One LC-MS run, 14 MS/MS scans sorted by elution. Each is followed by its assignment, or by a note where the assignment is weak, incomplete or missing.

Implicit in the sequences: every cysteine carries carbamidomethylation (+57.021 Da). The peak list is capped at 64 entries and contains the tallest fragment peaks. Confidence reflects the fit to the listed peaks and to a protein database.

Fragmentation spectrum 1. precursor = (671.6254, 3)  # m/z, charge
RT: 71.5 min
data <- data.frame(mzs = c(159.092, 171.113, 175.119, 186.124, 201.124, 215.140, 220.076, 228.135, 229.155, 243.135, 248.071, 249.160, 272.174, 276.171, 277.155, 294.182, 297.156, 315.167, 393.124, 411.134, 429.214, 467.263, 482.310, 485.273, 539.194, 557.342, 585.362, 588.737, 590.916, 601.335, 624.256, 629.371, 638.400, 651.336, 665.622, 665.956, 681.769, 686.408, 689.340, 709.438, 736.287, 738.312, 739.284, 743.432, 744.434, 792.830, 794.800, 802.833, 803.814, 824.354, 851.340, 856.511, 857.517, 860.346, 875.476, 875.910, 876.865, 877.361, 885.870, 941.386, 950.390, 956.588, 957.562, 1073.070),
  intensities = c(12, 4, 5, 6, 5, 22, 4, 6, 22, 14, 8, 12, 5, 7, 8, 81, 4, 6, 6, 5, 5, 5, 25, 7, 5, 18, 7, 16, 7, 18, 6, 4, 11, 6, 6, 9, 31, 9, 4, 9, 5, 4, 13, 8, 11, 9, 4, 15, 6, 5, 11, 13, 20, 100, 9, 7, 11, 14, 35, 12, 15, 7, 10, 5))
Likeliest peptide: IEWLESHQDADIEDFK plus a calcium ion in place of two protons (+37.947 Da), site not determined, 0.90
What each peak is:
mz,ion
294.182,y2
651.336,y5
736.287,y12(2+)
792.830,y13(2+)
885.870,y14(2+)
590.916,y14(3+)
950.390,y15(2+)
243.135,b2
429.214,b3
588.737,b9(2+)
624.256,b10(2+)
681.769,b11(2+)
738.312,b12(2+)
802.833,b13(2+)
860.346,b14(2+)
276.171,y2-H2O
277.155,y2-NH3
876.865,y14-H2O(2+)
877.361,y14-NH3(2+)
941.386,y15-H2O(2+)
851.340,b14-H2O(2+)
215.140,a2
665.622,precursor-H2O(3+)
665.956,precursor-NH3(3+)
159.092,W immonium

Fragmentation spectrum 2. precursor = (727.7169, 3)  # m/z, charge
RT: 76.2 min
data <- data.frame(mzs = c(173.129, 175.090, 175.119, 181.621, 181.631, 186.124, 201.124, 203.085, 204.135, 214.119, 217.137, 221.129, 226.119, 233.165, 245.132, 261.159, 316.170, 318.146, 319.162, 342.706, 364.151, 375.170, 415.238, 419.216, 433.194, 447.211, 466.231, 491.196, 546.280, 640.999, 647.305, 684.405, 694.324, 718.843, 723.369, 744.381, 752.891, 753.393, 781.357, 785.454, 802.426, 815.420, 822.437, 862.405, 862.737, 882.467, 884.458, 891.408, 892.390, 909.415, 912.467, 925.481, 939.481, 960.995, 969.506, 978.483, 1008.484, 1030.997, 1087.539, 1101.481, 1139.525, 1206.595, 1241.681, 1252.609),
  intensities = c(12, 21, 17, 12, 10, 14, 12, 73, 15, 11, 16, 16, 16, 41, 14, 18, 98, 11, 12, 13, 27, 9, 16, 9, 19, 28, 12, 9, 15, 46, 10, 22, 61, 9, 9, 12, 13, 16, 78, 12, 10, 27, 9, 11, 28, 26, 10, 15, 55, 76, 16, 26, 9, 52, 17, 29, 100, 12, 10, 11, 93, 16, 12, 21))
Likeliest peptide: FLPGYVGGVQEGAVTPAGVVNK + a sodium ion in place of a proton (+21.982 Da) (site open), 0.40
What each peak is:
mz,ion
684.405,y7
342.706,y7(2+)
785.454,y8
752.891,y16(2+)
802.426,y17(2+)
912.467,y19(2+)
960.995,y20(2+)
640.999,y20(3+)
261.159,b2
415.238,b4
744.381,y16-NH3(2+)
233.165,a2
753.393,y16(2+) M+1

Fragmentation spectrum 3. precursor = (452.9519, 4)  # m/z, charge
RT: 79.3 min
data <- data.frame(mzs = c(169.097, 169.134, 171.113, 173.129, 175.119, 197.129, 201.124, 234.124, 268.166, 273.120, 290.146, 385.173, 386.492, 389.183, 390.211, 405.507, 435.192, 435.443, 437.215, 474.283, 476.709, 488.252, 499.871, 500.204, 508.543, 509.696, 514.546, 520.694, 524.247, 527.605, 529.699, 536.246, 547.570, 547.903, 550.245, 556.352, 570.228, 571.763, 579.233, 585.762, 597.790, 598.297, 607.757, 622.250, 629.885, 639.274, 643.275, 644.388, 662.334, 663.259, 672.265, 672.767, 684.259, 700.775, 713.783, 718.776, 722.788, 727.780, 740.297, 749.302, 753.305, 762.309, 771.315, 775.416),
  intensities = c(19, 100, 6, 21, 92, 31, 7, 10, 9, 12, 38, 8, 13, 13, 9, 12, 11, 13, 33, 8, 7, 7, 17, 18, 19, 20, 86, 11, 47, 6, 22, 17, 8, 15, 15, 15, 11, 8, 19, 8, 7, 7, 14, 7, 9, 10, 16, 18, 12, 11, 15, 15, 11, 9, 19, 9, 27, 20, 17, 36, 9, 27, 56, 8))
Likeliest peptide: no confident match

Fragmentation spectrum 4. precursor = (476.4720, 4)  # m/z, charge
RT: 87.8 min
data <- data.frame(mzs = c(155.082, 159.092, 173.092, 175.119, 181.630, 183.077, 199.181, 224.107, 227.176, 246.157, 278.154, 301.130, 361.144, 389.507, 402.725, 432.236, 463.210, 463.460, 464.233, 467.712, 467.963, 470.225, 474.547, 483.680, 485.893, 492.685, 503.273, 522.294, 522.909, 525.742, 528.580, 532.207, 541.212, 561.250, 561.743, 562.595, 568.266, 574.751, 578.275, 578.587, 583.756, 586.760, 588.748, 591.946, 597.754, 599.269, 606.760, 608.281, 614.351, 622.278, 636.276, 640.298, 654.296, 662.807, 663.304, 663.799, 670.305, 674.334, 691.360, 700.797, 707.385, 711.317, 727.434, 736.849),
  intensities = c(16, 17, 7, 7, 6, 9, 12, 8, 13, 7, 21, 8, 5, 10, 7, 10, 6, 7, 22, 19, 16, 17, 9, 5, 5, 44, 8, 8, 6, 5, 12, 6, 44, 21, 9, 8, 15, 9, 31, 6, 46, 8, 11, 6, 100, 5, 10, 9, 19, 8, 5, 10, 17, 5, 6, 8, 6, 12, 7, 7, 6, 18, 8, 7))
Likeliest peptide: EATEKEFEPLLNWMK + a calcium ion in place of two protons (+37.947 Da) (site open), 0.90
What each peak is:
mz,ion
278.154,y2
464.233,y3
578.275,y4
691.360,y5
402.725,y6(2+)
608.281,y9(2+)
736.849,y11(2+)
568.266,y13(3+)
591.946,y14(3+)
606.760,b10(2+)
663.304,b11(2+)
224.107,y3-NH3(2+)
561.250,y4-NH3
674.334,y5-NH3
525.742,y8-H2O(2+)
663.799,y10-H2O(2+)
183.077,b2-H2O
670.305,b6-H2O
492.685,b8-H2O(2+)
541.212,b9-H2O(2+)
597.754,b10-H2O(2+)
654.296,b11-H2O(2+)
711.317,b12-H2O(2+)
173.092,a2
199.181,internal LL-CO
227.176,internal LL
301.130,internal NW
159.092,W immonium

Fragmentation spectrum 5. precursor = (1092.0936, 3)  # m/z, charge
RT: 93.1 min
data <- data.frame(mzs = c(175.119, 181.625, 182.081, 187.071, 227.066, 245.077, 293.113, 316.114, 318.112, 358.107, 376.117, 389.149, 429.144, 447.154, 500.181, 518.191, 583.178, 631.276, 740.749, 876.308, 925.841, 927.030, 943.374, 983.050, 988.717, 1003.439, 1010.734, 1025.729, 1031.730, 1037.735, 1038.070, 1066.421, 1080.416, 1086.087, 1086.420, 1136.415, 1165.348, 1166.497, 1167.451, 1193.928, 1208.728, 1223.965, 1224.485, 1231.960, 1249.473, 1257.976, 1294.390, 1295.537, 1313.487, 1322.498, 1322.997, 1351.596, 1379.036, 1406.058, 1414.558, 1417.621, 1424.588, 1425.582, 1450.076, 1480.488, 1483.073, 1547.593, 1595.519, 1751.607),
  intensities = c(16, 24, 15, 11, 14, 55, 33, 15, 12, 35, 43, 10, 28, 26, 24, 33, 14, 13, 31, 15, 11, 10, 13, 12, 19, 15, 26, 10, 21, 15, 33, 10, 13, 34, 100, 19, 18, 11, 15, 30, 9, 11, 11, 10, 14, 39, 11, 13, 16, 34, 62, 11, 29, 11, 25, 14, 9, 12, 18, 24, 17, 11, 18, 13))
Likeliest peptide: EDMAALEKDYEEVGVDSVEGEGEEEGEEY with a calcium ion in place of two protons (+37.947 Da); the site is not settled, 0.90
What each peak is:
mz,ion
182.081,y1
1294.390,y11
1480.488,y13
1595.519,y14
1751.607,y16
1257.976,y22(2+)
1322.498,y23(2+)
1379.036,y24(2+)
1414.558,y25(2+)
1450.076,y26(2+)
1010.734,y27(3+)
245.077,b2
376.117,b3
447.154,b4
518.191,b5
631.276,b6
1003.439,b9
1166.497,b10
1295.537,b11
1424.588,b12
293.113,y2-H2O
1249.473,y22-NH3(2+)
1313.487,y23-H2O(2+)
227.066,b2-H2O
358.107,b3-H2O
429.144,b4-H2O
500.181,b5-H2O
1086.087,precursor-H2O(3+)
1086.420,precursor-NH3(3+)
187.071,internal GE
316.114,internal EGE
318.112,internal DMA
389.149,internal DMAA
1322.997,y23(2+) M+1
1425.582,b12 M+1

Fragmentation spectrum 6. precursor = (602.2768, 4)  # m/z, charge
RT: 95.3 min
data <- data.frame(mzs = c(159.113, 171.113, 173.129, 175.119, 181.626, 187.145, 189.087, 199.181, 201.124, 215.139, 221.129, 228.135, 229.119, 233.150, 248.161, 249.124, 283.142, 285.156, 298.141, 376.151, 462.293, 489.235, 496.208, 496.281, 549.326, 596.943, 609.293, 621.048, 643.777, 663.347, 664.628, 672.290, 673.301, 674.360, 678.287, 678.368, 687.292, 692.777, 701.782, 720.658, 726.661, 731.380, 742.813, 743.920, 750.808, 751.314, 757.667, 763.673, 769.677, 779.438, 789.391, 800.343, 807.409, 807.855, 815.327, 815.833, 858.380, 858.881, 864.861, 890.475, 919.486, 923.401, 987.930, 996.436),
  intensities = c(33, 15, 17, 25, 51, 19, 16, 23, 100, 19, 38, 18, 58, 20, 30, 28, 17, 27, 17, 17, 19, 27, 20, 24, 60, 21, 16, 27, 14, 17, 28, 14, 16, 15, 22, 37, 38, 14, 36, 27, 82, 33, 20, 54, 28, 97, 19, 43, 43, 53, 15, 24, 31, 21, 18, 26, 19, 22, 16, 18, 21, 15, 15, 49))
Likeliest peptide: VESVFETLVEDSPEEESTLTK and a calcium ion in place of two protons (+37.947 Da), position not fixed by the fragments, 0.90
What each peak is:
mz,ion
248.161,y2
462.293,y4
549.326,y5
678.368,y6
807.409,y7
701.782,y12(2+)
751.314,y13(2+)
807.855,y14(2+)
858.380,y15(2+)
996.436,y17(2+)
229.119,b2
692.777,y12-H2O(2+)
987.930,y17-NH3(2+)
298.141,b3-H2O
201.124,a2
858.881,y15(2+) M+1

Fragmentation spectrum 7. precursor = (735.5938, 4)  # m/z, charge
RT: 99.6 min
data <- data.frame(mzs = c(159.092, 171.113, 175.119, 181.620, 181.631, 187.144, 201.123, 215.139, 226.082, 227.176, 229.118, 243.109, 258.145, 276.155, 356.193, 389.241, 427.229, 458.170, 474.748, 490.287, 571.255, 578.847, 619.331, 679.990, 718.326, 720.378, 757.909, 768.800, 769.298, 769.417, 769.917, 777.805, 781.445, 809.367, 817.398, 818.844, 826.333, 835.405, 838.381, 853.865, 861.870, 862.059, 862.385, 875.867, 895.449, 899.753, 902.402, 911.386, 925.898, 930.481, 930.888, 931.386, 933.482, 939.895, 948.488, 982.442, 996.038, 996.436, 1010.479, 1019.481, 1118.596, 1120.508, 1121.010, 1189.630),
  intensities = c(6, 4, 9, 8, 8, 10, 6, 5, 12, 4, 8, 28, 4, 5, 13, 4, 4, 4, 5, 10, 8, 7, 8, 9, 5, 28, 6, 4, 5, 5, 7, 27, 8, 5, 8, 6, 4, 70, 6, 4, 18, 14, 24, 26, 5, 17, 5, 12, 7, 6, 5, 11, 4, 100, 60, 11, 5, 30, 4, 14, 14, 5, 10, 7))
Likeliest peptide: NQLASWSDPTEETGPVAGILDTETLEK + a calcium ion in place of two protons (+37.947 Da) (site open), 0.90
What each peak is:
mz,ion
276.155,y2
389.241,y3
490.287,y4
619.331,y5
720.378,y6
835.405,y7
948.488,y8
474.748,y8(2+)
1118.596,y10
1189.630,y11
1019.481,y19(2+)
1120.508,y21(2+)
243.109,b2
356.193,b3
427.229,b4
902.402,b8
258.145,y2-H2O
817.398,y7-H2O
930.481,y8-H2O
1010.479,y19-H2O(2+)
226.082,b2-NH3
171.113,internal VA
187.144,internal TL-CO
201.123,internal LD-CO
215.139,internal TL
227.176,internal IL
229.118,internal LD
159.092,W immonium
1121.010,y21(2+) M+1

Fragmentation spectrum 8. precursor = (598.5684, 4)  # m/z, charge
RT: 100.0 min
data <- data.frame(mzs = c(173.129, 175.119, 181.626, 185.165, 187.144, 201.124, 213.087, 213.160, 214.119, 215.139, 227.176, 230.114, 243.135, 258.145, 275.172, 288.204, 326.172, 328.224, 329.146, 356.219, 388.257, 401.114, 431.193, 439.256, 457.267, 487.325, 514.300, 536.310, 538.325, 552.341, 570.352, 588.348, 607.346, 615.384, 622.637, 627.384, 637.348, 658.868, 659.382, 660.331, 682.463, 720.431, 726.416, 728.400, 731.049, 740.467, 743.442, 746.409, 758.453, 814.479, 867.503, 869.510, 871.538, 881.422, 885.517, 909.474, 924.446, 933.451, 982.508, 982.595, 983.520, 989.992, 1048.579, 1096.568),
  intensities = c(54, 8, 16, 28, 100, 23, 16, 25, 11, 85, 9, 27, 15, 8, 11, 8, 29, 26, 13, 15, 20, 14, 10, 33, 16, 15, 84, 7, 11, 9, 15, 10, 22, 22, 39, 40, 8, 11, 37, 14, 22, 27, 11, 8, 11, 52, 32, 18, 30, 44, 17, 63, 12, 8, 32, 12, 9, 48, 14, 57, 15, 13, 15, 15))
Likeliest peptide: unknown

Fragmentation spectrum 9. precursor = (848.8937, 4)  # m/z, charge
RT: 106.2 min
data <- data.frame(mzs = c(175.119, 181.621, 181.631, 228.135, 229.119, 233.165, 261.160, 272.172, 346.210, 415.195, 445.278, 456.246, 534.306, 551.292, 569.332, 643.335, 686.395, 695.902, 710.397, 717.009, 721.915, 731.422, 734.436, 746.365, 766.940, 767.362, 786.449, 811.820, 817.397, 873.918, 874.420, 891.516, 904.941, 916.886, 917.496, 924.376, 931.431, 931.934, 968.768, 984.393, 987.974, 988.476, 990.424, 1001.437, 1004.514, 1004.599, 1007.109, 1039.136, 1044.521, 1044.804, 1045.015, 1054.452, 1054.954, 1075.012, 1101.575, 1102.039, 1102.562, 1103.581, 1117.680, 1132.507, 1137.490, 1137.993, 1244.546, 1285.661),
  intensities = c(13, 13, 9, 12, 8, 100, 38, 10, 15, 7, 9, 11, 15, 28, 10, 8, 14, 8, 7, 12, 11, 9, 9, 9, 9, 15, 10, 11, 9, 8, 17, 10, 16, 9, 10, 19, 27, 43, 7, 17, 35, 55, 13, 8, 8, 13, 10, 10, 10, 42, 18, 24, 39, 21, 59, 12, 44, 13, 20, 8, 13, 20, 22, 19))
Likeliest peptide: FILDGWHEMDPENPLFQPSPSMNNLVAQK with a calcium ion in place of two protons (+37.947 Da) (unlocalised), 0.90
What each peak is:
mz,ion
346.210,y3
445.278,y4
786.449,y7
917.496,y8
1004.514,y9
1101.575,y10
551.292,y10(2+)
1285.661,y12
643.335,y12(2+)
1075.012,y19(2+)
968.768,y25(3+)
1007.109,y26(3+)
1044.804,y27(3+)
261.160,b2
1244.546,b10
811.820,b13(2+)
916.886,b15(2+)
990.424,b16(2+)
1054.452,b17(2+)
1137.490,b19-H2O(2+)
233.165,a2
228.135,internal NL
229.119,internal LD
1054.954,b17(2+) M+1
1137.993,b19-H2O(2+) M+1

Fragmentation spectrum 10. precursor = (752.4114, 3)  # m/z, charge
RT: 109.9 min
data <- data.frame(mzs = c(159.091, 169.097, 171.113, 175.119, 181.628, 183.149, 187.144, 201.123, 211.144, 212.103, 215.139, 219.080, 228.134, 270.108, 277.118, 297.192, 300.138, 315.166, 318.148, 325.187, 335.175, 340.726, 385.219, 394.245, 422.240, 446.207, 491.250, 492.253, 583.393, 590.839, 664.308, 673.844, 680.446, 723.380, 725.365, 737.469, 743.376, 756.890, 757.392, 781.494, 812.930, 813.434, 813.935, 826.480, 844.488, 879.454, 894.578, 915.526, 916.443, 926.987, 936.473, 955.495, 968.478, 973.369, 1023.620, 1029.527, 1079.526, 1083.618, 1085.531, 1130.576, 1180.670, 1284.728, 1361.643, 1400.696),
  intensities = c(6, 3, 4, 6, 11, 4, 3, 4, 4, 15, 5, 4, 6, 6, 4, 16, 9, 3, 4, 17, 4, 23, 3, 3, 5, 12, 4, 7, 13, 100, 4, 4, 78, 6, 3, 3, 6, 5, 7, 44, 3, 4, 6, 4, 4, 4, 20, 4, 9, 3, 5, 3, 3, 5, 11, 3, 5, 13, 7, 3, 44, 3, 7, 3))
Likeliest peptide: MSVQPTVS(fo)LGGFEITPPVVLR, 0.85
What each peak is:
mz,ion
175.119,y1
583.393,y5
680.446,y6
340.726,y6(2+)
781.494,y7
894.578,y8
1023.620,y9
1284.728,y12
219.080,b2
318.148,b3
446.207,b4
743.376,b7
1085.531,b11
1361.643,b13
300.138,b3-H2O
725.365,b7-H2O
228.134,internal LGG
315.166,internal SVQ
325.187,internal VQP
491.250,internal FEIT

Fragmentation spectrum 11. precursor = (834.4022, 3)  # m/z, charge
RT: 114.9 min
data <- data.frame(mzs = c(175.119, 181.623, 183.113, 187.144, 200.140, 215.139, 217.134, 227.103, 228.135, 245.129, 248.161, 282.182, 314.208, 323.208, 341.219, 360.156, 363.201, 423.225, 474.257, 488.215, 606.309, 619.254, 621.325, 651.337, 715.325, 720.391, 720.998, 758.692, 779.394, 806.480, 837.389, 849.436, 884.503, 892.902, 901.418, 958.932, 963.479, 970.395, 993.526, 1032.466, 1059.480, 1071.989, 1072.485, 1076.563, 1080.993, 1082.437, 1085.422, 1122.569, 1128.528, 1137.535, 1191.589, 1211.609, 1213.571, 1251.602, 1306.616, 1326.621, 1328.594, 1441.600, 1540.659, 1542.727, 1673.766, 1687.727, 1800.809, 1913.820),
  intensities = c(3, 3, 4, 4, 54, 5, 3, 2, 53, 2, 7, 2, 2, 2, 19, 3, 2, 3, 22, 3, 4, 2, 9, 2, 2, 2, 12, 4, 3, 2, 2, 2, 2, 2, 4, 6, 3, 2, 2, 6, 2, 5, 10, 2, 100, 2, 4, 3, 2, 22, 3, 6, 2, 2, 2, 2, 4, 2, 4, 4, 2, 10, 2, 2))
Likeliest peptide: NIIPFDQMTIDDLNEVFPETK, carrying a sodium ion in place of a proton (+21.982 Da) at an undetermined site, 0.90
What each peak is:
mz,ion
248.161,y2
474.257,y4
621.325,y5
720.391,y6
849.436,y7
963.479,y8
1076.563,y9
1191.589,y10
1328.594,y11
1542.727,y13
1673.766,y14
837.389,y14(2+)
901.418,y15(2+)
958.932,y16(2+)
1032.466,y17(2+)
1080.993,y18(2+)
720.998,y18(3+)
1137.535,y19(2+)
758.692,y19(3+)
228.135,b2
341.219,b3
892.902,y15-NH3(2+)
1071.989,y18-H2O(2+)
1072.485,y18-NH3(2+)
1128.528,y19-H2O(2+)
323.208,b3-H2O
200.140,a2
187.144,internal TI-CO
215.139,internal TI
217.134,internal PF-CO
227.103,internal PE
245.129,internal PF
360.156,internal PFD
488.215,internal PFDQ
619.254,internal PFDQM

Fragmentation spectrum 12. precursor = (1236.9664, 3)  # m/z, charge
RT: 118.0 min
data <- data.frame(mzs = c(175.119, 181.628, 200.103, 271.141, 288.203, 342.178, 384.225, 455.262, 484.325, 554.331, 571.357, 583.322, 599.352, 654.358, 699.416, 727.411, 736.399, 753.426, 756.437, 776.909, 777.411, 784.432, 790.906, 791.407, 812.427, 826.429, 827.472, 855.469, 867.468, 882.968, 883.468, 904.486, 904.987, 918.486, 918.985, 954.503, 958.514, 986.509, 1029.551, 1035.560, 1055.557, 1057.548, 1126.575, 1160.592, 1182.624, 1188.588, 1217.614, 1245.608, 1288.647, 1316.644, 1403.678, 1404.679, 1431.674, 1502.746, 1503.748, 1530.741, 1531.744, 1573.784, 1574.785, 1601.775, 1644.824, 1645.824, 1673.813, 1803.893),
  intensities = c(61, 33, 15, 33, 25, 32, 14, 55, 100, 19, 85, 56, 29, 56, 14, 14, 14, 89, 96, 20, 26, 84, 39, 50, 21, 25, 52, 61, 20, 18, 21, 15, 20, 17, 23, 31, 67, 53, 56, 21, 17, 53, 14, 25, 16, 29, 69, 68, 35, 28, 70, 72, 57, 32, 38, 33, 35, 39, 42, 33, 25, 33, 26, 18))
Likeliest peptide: not identified

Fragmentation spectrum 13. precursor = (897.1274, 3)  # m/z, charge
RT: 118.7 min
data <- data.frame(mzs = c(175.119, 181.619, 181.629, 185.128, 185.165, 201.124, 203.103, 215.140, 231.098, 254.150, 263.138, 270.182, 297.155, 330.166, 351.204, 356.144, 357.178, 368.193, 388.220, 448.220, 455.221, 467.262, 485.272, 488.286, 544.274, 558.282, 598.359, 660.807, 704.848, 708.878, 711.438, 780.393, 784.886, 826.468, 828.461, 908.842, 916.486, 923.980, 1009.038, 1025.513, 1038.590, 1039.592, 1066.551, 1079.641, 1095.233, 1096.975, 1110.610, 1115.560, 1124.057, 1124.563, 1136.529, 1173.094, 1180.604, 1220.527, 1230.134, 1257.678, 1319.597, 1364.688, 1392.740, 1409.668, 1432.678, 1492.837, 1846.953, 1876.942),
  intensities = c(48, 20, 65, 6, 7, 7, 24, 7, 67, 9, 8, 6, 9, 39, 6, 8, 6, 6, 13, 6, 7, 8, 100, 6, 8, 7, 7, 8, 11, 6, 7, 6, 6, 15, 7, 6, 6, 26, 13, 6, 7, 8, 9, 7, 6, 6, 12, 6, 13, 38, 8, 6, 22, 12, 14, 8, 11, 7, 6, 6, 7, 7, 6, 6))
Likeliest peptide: TEVLDDGLPEEVLFGNLDLLPPSGK with a sodium ion in place of a proton (+21.982 Da) (unlocalised), 0.90
What each peak is:
mz,ion
388.220,y4
485.272,y5
598.359,y6
711.438,y7
826.468,y8
1110.610,y11
1257.678,y12
1846.953,y17
923.980,y17(2+)
1009.038,y19(2+)
1066.551,y20(2+)
1124.057,y21(2+)
1180.604,y22(2+)
1230.134,y23(2+)
231.098,b2
330.166,b3
558.282,b5
1220.527,b11
1319.597,b12
1432.678,b13
467.262,y5-H2O
1115.560,y21-NH3(2+)
203.103,a2

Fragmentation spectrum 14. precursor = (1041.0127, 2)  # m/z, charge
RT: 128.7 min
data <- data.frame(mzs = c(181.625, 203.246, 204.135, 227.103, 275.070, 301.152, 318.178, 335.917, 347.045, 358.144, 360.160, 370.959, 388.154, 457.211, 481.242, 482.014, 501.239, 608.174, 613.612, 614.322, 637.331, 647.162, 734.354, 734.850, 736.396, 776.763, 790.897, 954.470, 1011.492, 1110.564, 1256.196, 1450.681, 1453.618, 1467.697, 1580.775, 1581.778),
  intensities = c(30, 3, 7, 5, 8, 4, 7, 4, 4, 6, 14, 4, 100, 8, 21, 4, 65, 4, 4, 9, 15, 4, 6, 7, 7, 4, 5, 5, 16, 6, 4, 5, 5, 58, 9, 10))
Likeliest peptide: (fo)-DMIILPEMVGSMVGVYNGK, 0.85
What each peak is:
mz,ion
204.135,y2
318.178,y3
481.242,y4
637.331,y6
736.396,y7
954.470,y9
1011.492,y10
1110.564,y11
1467.697,y14
734.354,y14(2+)
1580.775,y15
790.897,y15(2+)
275.070,b2
388.154,b3
501.239,b4
614.322,b5
301.152,y3-NH3
1450.681,y14-NH3
360.160,a3
227.103,internal PE
358.144,internal PEM
457.211,internal PEMV
734.850,y14(2+) M+1
1581.778,y15 M+1

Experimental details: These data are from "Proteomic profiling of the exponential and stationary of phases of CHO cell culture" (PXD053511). Species: Cricetulus griseus. Cells treated briefly with cycloheximide, pelleted, RIPA lysis with sonication, semi-automated SP3 tryptic digestion; nano-LC C18 (50 cm PepMap) 140 min gradient, Orbitrap Eclipse positive-mode DDA with HCD, Orbitrap MS2. Experimental condition: strain: CHO-K1GS (non-antibody producing); material: cell pellet; medium: CD FortiCHO with 4 mM L-glutamine; treatment: cycloheximide before harvest; dose: 100 µg/ml for 5 min; time: 96 h (exponential phase). Digestion was done with trypsin. How were the spectra acquired? On Orbitrap Eclipse, using HCD.